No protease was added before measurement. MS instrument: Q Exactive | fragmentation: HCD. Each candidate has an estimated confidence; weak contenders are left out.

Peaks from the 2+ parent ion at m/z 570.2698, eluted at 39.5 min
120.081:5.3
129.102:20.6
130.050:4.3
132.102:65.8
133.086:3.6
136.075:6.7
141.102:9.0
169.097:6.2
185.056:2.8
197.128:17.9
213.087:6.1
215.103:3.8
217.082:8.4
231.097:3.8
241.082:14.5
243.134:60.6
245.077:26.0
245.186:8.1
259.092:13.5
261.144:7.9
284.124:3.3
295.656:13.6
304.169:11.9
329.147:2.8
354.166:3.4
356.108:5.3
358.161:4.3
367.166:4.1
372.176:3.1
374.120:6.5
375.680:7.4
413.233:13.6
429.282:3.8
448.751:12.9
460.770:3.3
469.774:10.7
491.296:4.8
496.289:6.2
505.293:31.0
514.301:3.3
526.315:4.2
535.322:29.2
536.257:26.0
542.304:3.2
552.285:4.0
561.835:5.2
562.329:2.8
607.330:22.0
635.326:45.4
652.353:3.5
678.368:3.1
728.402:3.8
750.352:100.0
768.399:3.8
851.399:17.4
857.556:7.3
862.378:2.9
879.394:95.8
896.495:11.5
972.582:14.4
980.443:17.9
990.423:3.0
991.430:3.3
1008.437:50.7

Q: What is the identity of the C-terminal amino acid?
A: Leucine or isoleucine [L/I].

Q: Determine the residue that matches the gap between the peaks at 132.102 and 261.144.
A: Gap: 129.042 | Match: glutamate (E) | Residue mass: 129.043

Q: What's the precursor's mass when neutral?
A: 1138.525 Da, where the mass equals 2 times (m/z − 1.00728).

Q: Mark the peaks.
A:
| m/z | ion |
|---|---|
| 132.102 | y1 +L |
| 261.144 | y2 +E |
| 536.257 | b5 |
| 635.326 | b6 +V |
| 750.352 | b7 +D |
| 375.680 | b7^2 |
| 879.394 | b8 +E |
| 1008.437 | b9 +E |
| 243.134 | y2-H2O |
| 372.176 | y3-H2O |
| 367.166 | b7-NH3^2 |
| 990.423 | b9-H2O |
| 607.330 | a6 |
| 851.399 | a8 |
| 980.443 | a9 |
| 215.103 | internal-VD |
| 217.082 | internal-DE-CO |
| 231.097 | internal-EE-CO |
| 241.082 | internal-EE-H2O |
| 245.077 | internal-DE |
| 259.092 | internal-EE |
| 329.147 | internal-NVD |
| 356.108 | internal-DEE-H2O |
| 374.120 | internal-DEE |
| 991.430 | b9-H2O iso1 |

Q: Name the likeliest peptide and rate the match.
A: [Gln->pyro-Glu]-QPRGNVDEEL
Reliability: high

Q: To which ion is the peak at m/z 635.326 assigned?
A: You are looking at b6 at m/z 635.326, which corresponds to the first 6 residues (QPRGNV), charge 1+.

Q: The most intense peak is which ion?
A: The ion b7 accounts for m/z 750.352: the first 7 residues (QPRGNVD), charge 1+.